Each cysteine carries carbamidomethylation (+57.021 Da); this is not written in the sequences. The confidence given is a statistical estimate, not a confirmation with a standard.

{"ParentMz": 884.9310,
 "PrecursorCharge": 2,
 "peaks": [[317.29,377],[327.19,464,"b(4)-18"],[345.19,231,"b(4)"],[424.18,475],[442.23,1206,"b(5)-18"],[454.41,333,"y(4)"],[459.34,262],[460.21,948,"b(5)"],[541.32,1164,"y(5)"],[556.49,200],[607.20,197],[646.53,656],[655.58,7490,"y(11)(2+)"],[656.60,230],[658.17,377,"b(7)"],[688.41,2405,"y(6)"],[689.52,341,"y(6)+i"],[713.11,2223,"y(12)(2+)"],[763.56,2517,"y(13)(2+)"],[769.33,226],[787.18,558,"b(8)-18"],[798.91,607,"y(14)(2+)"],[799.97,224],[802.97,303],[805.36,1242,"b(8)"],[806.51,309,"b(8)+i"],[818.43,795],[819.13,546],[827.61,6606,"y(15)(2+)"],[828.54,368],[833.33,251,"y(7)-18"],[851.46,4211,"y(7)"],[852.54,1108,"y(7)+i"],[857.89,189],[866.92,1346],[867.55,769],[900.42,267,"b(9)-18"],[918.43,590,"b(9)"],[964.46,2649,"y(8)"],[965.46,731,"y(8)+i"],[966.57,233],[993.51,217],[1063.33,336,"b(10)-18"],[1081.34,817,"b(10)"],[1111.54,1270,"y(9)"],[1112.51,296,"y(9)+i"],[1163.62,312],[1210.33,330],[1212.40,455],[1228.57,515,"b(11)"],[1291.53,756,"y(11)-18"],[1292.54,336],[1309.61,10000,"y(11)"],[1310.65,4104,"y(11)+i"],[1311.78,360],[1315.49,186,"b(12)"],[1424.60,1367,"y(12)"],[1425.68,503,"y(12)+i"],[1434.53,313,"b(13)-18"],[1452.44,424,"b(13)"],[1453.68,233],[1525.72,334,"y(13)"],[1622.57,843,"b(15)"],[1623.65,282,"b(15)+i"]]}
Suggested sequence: DGATDPTFLYFSHGLK
Confidence: 0.99
Mods: none; Formula: C82H117N19O25; Theoretical neutral mass: 1767.8468 Da; Error: +0.4 ppm; Protein match: Translationally-controlled tumor protein homolog (TCTP, P35681); Organism: Oryza sativa

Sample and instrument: Sample origin: Oryza sativa. Cleaved with trypsin. Acquired on LTQ Orbitrap. Fragments were measured at unit resolution, so match them within 0.5 m/z.